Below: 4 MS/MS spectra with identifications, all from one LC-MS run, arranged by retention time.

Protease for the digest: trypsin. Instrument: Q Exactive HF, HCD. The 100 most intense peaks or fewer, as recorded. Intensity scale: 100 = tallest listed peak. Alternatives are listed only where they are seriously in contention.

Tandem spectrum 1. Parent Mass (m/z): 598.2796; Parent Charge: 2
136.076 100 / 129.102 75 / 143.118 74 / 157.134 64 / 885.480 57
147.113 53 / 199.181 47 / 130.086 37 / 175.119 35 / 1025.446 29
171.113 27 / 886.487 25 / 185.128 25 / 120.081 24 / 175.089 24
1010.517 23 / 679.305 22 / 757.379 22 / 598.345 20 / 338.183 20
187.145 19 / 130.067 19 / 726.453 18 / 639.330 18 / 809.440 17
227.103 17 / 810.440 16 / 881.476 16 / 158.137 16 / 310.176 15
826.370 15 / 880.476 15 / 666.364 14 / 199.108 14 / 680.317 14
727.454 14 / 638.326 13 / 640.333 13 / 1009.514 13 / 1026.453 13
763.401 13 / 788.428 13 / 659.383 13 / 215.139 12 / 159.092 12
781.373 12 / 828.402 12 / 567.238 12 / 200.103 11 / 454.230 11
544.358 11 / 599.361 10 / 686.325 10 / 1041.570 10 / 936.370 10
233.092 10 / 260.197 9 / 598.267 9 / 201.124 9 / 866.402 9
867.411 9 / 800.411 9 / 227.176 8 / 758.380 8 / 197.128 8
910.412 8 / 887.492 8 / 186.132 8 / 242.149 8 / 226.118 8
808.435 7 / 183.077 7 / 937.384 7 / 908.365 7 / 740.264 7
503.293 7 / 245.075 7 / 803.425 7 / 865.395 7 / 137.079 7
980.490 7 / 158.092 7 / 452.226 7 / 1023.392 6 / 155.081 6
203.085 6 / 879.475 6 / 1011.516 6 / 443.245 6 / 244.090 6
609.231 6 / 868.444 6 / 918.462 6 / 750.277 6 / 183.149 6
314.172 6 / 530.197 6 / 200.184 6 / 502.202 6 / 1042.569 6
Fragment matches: {"147.113": "y1 +K", "260.197": "y2 +L", "503.293": "y4 +GW", "666.364": "y5 +Y", "803.425": "y6 +H", "918.462": "y7 +D", "530.197": "b4", "750.277": "b6 +YG", "936.370": "b7 +W", "129.102": "y1-H2O", "130.086": "y1-NH3", "502.202": "a4", "908.365": "a7", "136.076": "Imm-Y", "159.092": "Imm-W", "137.079": "Imm-Y M+1"}
Possible identities:
1. YNDHYGWLK (confident)

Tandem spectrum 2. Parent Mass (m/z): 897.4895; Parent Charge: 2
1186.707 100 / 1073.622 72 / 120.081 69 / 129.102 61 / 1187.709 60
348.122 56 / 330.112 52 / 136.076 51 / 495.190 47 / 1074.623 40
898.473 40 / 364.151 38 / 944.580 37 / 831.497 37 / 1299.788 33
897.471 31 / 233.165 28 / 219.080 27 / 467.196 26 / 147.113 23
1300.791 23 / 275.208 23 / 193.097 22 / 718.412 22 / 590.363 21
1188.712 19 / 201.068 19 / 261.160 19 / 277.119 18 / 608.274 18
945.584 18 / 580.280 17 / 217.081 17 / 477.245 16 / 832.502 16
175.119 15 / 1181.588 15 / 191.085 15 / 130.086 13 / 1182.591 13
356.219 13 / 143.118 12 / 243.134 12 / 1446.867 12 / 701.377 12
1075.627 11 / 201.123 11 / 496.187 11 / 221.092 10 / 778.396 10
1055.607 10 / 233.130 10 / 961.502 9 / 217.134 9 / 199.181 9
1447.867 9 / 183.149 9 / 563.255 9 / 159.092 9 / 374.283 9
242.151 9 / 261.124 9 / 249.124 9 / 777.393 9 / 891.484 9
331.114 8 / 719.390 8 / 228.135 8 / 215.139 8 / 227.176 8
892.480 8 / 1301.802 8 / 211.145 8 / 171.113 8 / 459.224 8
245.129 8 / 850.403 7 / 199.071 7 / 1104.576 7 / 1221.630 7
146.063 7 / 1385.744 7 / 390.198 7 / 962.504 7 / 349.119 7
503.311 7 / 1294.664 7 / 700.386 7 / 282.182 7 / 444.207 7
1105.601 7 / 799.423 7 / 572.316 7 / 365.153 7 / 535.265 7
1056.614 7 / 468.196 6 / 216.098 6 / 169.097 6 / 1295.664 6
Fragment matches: {"147.113": "y1 +K", "275.208": "y2 +K", "718.412": "y6", "831.497": "y7 +L", "944.580": "y8 +L", "1073.622": "y9 +E", "1186.707": "y10 +I", "1299.788": "y11 +I", "1446.867": "y12 +F", "219.080": "b2 +MS", "348.122": "b3 +E", "495.190": "b4 +F", "608.274": "b5 +I", "850.403": "b7 +IE", "129.102": "y1-H2O", "130.086": "y1-NH3", "701.377": "y6-NH3", "1055.607": "y9-H2O", "201.068": "b2-H2O", "330.112": "b3-H2O", "191.085": "a2", "467.196": "a4", "580.280": "a5", "199.071": "int(SE-H2O)", "199.181": "int(II-CO)", "215.139": "int(IE-CO)", "216.098": "int(QS)", "217.081": "int(SE)", "227.176": "int(II)", "233.165": "int(FI-CO)", "242.151": "int(LQ)", "243.134": "int(IE)", "249.124": "int(EF-CO)", "261.160": "int(FI)", "277.119": "int(EF)", "356.219": "int(IIE)", "364.151": "int(SEF)", "444.207": "int(QSEV)", "120.081": "Imm-F", "331.114": "b3-H2O M+1", "365.153": "int(SEF) M+1", "468.196": "a4 M+1", "832.502": "y7 M+1", "945.584": "y8 M+1", "1056.614": "y9-H2O M+1", "1074.623": "y9 M+1", "1075.627": "y9 M+2", "1187.709": "y10 M+1", "1188.712": "y10 M+2", "1300.791": "y11 M+1", "1301.802": "y11 M+2", "1447.867": "y12 M+1"}
Possible identities:
1. MSEFIIELLQSEVKK (confident)

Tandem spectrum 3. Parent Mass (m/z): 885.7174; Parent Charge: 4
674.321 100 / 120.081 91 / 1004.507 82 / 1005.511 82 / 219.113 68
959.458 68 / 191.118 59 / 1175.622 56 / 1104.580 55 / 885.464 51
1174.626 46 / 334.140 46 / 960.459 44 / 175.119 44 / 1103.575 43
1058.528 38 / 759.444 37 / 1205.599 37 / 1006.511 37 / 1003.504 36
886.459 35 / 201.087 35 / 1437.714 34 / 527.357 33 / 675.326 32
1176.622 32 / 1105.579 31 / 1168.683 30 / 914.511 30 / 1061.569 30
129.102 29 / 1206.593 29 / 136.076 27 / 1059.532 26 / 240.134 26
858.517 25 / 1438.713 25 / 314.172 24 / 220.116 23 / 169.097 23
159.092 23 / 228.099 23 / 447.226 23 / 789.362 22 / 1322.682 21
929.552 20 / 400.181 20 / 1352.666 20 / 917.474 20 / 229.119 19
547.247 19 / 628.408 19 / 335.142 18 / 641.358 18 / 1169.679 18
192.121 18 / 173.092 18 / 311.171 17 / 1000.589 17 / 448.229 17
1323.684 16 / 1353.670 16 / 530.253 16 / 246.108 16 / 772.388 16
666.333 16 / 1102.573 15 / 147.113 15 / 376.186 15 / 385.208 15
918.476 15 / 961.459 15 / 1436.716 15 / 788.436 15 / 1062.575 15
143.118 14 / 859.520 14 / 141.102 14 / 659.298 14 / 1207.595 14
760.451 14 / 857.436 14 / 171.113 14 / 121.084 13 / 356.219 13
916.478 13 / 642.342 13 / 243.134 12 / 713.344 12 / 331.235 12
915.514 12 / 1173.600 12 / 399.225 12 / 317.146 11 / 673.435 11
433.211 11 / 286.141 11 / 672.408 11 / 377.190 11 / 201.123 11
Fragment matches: {"147.113": "y1 +K", "331.235": "y3 +LA", "527.357": "y5 +PV", "628.408": "y6 +T", "759.444": "y7 +M", "858.517": "y8 +V", "929.552": "y9 +A", "1000.589": "y10 +A", "1168.683": "y12 +PA", "201.087": "b2 +AE", "314.172": "b3 +L", "385.208": "b4 +A", "713.344": "b7 +AQE", "129.102": "y1-H2O", "201.123": "y2-NH3", "1175.622": "y23-H2O 2+", "173.092": "a2", "240.134": "int(PAA)", "311.171": "int(PAAA)", "400.181": "int(AAQE)", "120.081": "Imm-F", "121.084": "Imm-F M+1", "760.451": "y7 M+1", "859.520": "y8 M+1", "1169.679": "y12 M+1"}
Possible identities:
1. AELAAQEKPFSDNVQLGIMVETPAAAVMTPVLAK (probable)

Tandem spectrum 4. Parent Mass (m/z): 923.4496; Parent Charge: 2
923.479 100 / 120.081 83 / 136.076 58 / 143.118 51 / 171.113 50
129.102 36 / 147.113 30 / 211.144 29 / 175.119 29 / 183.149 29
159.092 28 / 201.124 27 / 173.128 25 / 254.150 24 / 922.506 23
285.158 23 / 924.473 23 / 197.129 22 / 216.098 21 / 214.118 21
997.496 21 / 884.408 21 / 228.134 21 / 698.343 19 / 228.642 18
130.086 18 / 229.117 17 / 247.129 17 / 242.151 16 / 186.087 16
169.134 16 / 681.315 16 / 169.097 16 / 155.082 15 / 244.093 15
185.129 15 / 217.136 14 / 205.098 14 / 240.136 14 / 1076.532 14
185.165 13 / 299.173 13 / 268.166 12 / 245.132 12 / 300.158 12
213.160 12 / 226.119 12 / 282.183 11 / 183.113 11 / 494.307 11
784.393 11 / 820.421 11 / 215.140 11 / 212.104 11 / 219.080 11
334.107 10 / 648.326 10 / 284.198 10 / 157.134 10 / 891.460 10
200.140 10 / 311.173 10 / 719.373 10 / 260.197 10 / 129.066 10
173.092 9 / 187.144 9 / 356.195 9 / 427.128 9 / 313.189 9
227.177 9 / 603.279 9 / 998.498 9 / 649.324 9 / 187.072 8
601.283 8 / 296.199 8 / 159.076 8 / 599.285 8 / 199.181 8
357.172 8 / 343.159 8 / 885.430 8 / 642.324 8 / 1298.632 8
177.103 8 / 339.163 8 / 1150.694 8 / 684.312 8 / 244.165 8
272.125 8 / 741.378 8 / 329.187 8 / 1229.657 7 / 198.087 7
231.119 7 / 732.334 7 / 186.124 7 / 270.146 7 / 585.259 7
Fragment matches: {"247.129": "y2 +LD", "214.118": "b2 +VN", "285.158": "b3 +A", "356.195": "b4 +A", "585.259": "b6 +DN", "698.343": "b7 +I", "884.408": "b9 +AD", "997.496": "b10 +I", "1298.632": "b13 +VSD", "229.117": "y2-H2O", "732.334": "y7-H2O", "339.163": "b4-NH3", "681.315": "b7-NH3", "186.124": "a2", "998.498": "b10 M+1"}
Possible identities:
1. VNAADNIADIVSDMLGLD (probable)